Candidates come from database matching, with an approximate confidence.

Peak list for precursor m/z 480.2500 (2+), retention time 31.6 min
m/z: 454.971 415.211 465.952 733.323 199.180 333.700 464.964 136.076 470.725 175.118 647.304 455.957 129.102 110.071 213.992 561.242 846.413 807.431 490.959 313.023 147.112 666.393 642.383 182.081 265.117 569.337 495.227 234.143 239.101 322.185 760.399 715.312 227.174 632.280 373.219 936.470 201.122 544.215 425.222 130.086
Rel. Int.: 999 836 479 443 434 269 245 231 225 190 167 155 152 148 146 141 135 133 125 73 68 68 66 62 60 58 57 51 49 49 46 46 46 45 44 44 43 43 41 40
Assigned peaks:
182.081  y1+
239.101  y2+
561.242  y5+
632.280  y6+
733.323  y7+
846.413  y8+
227.174  b2+
544.215  y5-NH3+
715.312  y7-H2O+
760.399  b8-H2O+
199.180  a2+
110.071  immonium H
136.076  immonium Y
First choice: LLTAHGQGY, 99%
Mods: none
Formula: C43H66N12O13
Explained intensity: 28%
Bond coverage: 6 of 8
Taxon: Homo sapiens
Precursor neutral mass: 958.485 Da

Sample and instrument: Taxon: Homo sapiens. Ions fragmented via HCD.